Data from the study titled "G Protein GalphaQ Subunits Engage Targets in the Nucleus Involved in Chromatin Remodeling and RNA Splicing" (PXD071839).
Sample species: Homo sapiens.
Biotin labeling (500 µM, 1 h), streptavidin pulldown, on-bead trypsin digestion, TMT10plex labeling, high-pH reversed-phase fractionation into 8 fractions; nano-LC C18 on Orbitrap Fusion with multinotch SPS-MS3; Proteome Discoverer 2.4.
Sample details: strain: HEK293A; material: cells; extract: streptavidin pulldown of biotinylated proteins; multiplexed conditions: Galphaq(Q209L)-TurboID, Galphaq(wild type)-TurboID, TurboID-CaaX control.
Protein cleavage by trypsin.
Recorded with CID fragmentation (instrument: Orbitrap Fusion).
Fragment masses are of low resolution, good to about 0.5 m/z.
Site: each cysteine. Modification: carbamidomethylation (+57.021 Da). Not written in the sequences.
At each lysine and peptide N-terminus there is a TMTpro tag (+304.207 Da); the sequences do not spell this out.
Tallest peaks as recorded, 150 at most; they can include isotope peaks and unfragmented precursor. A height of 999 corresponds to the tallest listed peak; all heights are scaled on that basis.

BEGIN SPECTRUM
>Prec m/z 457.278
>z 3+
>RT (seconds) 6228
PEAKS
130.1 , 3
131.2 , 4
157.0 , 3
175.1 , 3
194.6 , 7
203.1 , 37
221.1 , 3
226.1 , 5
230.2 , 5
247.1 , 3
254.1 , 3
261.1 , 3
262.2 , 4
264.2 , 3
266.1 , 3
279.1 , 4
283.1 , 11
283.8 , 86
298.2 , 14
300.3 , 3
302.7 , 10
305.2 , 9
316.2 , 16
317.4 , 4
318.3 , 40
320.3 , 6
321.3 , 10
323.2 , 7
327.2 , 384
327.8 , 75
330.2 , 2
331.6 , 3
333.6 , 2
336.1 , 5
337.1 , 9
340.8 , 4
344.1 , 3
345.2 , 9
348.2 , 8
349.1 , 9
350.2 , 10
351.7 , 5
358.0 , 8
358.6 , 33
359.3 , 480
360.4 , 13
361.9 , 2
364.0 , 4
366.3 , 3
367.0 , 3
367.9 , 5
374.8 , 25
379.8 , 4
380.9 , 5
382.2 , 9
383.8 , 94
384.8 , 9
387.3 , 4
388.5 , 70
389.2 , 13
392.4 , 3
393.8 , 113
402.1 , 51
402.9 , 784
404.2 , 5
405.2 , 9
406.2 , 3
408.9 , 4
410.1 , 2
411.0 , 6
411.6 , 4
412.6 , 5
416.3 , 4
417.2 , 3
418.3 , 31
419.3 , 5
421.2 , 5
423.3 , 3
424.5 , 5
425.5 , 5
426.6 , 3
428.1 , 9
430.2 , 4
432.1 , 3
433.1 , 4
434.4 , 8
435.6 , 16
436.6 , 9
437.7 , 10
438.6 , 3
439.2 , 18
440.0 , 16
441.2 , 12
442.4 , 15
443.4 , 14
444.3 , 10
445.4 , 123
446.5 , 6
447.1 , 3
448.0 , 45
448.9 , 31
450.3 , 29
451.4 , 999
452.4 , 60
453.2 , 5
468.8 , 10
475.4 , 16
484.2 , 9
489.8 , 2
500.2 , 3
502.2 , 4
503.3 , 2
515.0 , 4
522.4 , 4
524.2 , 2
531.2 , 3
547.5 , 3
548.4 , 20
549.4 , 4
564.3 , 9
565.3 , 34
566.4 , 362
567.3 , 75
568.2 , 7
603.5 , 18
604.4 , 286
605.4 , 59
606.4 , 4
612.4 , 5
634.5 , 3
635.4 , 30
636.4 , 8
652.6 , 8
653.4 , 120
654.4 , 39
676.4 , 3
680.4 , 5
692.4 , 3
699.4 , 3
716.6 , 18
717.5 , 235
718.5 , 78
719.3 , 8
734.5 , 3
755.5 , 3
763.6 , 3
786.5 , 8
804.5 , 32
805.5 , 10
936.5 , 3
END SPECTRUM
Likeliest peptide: LGELSDK
Match confidence: confident, 99%
Modifications: only the fixed ones | Cleavages seen: 5 of 6 | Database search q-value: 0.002 | From protein: Clathrin interactor 1 (CLINT1, Q14677) | Neutral mass: 1368.812 Da
Identified fragments: 283.8 [y2++]; 327.2 [y3++]; 359.3 [b4++]; 374.8 [y4-H2O++]; 383.8 [y4++]; 393.8 [b5-H2O++]; 402.9 [b5++]; 418.3 [b1]; 419.3 [b1 isotope]; 451.4 [y1]; 452.4 [y1 isotope]; 548.4 [y2-H2O]; 549.4 [y2-H2O isotope]; 566.4 [y2]; 567.3 [y2 isotope]; 604.4 [b3]; 605.4 [b3 isotope]; 635.4 [y3-H2O]; 636.4 [y3-H2O isotope]; 653.4 [y3]; 654.4 [y3 isotope]; 717.5 [b4]; 718.5 [b4 isotope]; 804.5 [b5]; 805.5 [b5 isotope]